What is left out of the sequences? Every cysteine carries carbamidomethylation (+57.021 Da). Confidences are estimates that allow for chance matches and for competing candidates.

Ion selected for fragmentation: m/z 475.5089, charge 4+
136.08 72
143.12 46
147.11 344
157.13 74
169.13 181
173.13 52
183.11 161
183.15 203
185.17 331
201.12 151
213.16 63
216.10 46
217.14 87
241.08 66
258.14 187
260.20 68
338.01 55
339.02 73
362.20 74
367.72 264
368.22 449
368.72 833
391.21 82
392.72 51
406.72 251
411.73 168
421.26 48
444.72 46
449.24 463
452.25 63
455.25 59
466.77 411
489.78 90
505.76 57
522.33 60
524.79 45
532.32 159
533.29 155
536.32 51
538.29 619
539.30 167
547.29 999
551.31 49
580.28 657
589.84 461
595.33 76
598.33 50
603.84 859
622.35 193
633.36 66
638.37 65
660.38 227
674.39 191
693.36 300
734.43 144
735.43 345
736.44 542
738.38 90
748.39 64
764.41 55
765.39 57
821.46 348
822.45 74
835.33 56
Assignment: DGRREVVPPSIIMSSQK
Posterior probability: 99%
Chemical formula: C80H139N25O26S; Calculated mass: 1898.0044 Da; Intensity explained: 40%; From protein: NADH dehydrogenase [ubiquinone] 1 alpha subcomplex subunit 7 (Ndufa7, Q9Z1P6); Residues: 58-74; Observed mass: 1898.006 Da; Stretches of unproven order: G2-V7, P9-S10, S15-Q16
Fragment assignments:
136.08 72 none
143.12 46 none
147.11 344 y1
157.13 74 none
169.13 181 none
173.13 52 none
183.11 161 none
183.15 203 none
185.17 331 none
201.12 151 none
213.16 63 none
216.10 46 none
217.14 87 none
241.08 66 none
258.14 187 y2-NH3
260.20 68 none
338.01 55 none
339.02 73 none
362.20 74 y3
367.72 264 none
368.22 449 none
368.72 833 none
391.21 82 none
392.72 51 none
406.72 251 b7²⁺
411.73 168 none
421.26 48 none
444.72 46 none
449.24 463 y4
452.25 63 none
455.25 59 b8²⁺
466.77 411 none
489.78 90 none
505.76 57 none
522.33 60 none
524.79 45 none
532.32 159 none
533.29 155 none
536.32 51 none
538.29 619 b10-H2O²⁺
539.30 167 none
547.29 999 b10²⁺
551.31 49 none
580.28 657 y5
589.84 461 none
595.33 76 y16³⁺
598.33 50 none
603.84 859 b11²⁺
622.35 193 none
633.36 66 none
638.37 65 none
660.38 227 b12²⁺
674.39 191 none
693.36 300 y6
734.43 144 none
735.43 345 none
736.44 542 none
738.38 90 none
748.39 64 none
764.41 55 none
765.39 57 none
821.46 348 none
822.45 74 none
835.33 56 none

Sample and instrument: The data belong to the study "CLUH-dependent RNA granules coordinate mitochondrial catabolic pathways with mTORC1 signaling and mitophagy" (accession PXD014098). Source organism: Mus musculus. Conditions of this sample: material: primary hepatocytes; genotype: liver-specific Cluh knockout. Peptides were generated by digestion with trypsin. The instrument in this experiment was Q Exactive; ions were fragmented by HCD.